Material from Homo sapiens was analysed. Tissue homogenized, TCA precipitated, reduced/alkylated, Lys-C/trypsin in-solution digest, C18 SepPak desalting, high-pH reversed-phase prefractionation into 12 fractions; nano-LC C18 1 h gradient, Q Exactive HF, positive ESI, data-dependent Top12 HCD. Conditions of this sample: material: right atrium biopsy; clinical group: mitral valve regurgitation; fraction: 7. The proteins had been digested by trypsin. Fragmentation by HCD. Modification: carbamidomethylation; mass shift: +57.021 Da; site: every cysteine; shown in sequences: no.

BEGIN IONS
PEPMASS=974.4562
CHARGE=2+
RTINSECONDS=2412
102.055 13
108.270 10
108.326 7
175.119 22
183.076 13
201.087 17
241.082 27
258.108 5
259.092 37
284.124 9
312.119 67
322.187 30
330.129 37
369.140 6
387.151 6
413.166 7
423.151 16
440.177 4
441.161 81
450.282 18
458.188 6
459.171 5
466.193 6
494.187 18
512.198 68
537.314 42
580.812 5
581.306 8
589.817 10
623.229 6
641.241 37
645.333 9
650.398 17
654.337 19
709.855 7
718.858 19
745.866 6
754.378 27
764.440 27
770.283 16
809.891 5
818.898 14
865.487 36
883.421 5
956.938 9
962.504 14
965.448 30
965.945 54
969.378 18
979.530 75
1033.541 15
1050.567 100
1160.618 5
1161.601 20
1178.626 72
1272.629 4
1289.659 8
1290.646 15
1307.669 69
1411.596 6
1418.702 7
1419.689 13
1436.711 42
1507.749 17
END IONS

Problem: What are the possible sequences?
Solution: [-17.0265]-QAEEAEEQANTNLSKFR (99%)

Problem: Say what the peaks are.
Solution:
m/z 1050.57: y9
m/z 441.16: b4
m/z 979.53: y8
m/z 1178.63: y10
m/z 1307.67: y11
m/z 512.20: b5
m/z 312.12: b3
m/z 965.95: precursor-NH3^2+
m/z 1436.71: y12
m/z 537.31: y4
m/z 641.24: b6
m/z 330.13: int. AEE
m/z 259.09: int. EE
m/z 865.49: y7
m/z 322.19: y2
m/z 965.45: precursor-H2O^2+
m/z 241.08: int. EE-H2O
m/z 754.38: y13^2+
m/z 764.44: y6
m/z 175.12: y1
m/z 1161.60: y10-NH3
m/z 654.34: y11^2+
m/z 718.86: y12^2+
m/z 450.28: y3
m/z 969.38: b9
m/z 494.19: b5-H2O
m/z 650.40: y5
m/z 201.09: int. AE
m/z 1507.75: y13
m/z 770.28: b7
m/z 423.15: b4-H2O
m/z 1290.65: y11-NH3
m/z 1033.54: y9-NH3
m/z 962.50: y8-NH3
m/z 818.90: y14^2+
m/z 183.08: b2
m/z 102.06: imm E
m/z 1419.69: y12-NH3
m/z 589.82: y10^2+
m/z 284.12: a3
m/z 645.33: y11-H2O^2+
m/z 1289.66: y11-H2O
m/z 581.31: y10-NH3^2+
m/z 413.17: a4
m/z 1418.70: y12-H2O
m/z 709.86: y12-H2O^2+
m/z 745.87: y13-NH3^2+
m/z 369.14: int. EEQ-H2O
m/z 623.23: b6-H2O
m/z 458.19: int. AEEQ
m/z 1411.60: b13
m/z 387.15: int. EEQ
m/z 809.89: y14-H2O^2+
m/z 459.17: int. EEAE
m/z 258.11: int. EQ
m/z 1160.62: y10-H2O
m/z 883.42: y15^2+
m/z 580.81: y10-H2O^2+

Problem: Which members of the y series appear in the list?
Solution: y1, y2, y3, y4, y5, y6, y7, y8, y9, y10, y11, y12, y13, y14 and y15.

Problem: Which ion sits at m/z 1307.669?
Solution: The signal at m/z 1307.669 corresponds to y11, namely the last 11 residues (EQANTNLSKFR), charge 1+.